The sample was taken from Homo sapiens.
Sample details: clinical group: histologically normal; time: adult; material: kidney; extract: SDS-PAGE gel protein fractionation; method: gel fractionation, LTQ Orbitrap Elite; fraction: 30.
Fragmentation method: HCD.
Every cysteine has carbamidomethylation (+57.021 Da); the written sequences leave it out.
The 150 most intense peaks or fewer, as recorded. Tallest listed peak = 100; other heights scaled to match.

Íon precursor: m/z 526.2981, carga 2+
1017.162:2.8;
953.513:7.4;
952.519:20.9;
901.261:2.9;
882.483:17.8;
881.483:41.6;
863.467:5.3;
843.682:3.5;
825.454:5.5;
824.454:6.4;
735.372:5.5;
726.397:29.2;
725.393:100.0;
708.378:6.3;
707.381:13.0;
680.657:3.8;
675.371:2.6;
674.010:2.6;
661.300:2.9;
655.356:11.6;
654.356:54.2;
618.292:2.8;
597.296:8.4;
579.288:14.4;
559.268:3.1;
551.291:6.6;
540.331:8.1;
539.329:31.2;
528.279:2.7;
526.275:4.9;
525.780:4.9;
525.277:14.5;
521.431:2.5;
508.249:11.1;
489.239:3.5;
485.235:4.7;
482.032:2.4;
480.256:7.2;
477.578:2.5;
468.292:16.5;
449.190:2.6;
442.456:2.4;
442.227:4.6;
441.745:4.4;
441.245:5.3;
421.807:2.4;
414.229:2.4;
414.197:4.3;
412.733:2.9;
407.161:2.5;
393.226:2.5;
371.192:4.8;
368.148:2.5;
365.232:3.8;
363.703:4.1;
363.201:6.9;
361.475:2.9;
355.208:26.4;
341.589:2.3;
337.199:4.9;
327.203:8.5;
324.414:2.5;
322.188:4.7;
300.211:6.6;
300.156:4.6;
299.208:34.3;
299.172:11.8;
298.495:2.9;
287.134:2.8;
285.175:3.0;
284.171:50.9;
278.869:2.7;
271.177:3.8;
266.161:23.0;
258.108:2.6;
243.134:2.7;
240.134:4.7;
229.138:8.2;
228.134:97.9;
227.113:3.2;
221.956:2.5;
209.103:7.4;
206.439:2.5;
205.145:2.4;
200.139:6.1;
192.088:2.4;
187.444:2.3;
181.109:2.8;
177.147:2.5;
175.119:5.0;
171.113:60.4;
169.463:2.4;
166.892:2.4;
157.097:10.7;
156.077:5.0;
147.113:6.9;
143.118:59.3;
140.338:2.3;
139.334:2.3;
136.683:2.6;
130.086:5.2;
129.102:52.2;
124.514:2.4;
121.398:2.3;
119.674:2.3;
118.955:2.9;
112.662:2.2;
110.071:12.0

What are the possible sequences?
VAGVAN(+0.98)ALAHK
Confidence: 99%

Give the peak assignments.
| m/z | ion |
|---|---|
| 147.11 | y1 |
| 284.17 | y2 |
| 355.21 | y3 |
| 468.29 | y4 |
| 539.33 | y5 |
| 654.36 | y6 |
| 725.39 | y7 |
| 363.20 | y7(2+) |
| 824.45 | y8 |
| 412.73 | y8(2+) |
| 881.48 | y9 |
| 441.25 | y9(2+) |
| 952.52 | y10 |
| 171.11 | b2 |
| 228.13 | b3 |
| 327.20 | b4 |
| 129.10 | y1-18 |
| 130.09 | y1-17 |
| 266.16 | y2-18 |
| 337.20 | y3-18 |
| 143.12 | a2 |
| 200.14 | a3 |
| 299.21 | a4 |
| 157.10 | int(GV) |
| 181.11 | int(AH-28) |
| 209.10 | int(AH) |
| 258.11 | int(AN(+0.98)A) |
| 299.17 | int(AGVA) |
| 300.16 | int(N(+0.98)AL) |
| 322.19 | int(LAH) |
| 371.19 | int(AN(+0.98)AL) |
| 393.23 | int(ALAH) |
| 110.07 | H immonium |
| 229.14 | b3 isotope |
| 285.18 | y2 isotope |
| 300.21 | a4 isotope |
| 363.70 | y7(2+) isotope |
| 441.75 | y9(2+) isotope |
| 540.33 | y5 isotope |
| 655.36 | y6 isotope |
| 726.40 | y7 isotope |
| 825.45 | y8 isotope |
| 882.48 | y9 isotope |

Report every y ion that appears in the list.
y1, y2, y3, y4, y5, y6, y7, y8, y9 and y10.